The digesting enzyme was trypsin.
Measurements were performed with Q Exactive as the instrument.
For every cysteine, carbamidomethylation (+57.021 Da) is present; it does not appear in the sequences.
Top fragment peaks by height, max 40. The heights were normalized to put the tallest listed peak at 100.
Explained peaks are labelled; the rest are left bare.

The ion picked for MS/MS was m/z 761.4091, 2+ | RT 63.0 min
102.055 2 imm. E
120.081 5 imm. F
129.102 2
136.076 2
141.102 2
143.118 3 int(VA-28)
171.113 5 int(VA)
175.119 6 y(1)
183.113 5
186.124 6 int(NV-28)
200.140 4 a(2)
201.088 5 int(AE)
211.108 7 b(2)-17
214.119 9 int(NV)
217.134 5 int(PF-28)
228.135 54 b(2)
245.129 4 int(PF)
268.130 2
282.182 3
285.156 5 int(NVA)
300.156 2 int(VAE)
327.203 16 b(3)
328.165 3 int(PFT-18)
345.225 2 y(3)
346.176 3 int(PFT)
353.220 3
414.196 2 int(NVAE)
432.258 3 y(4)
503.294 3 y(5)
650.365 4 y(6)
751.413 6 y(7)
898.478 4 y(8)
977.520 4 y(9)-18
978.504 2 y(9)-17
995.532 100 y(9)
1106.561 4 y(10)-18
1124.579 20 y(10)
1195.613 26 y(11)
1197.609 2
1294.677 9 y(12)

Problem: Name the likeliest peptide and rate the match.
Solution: {"INVAEPFTFASGIR": "firm"}

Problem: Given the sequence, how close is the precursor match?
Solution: Calculated m/z: 761.4066; error: +3.2 ppm.

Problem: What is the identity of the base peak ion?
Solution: The identity of the m/z 995.532 peak is y(9): the last 9 residues (PFTFASGIR), charge 1+.

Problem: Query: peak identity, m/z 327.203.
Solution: Identity of m/z 327.203: b(3) - the first 3 residues (INV), charge 1+.

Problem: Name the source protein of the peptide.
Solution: Orotate phosphoribosyltransferase (pyrE, A0AA87NTF4, Treponema medium), residues 31 to 44.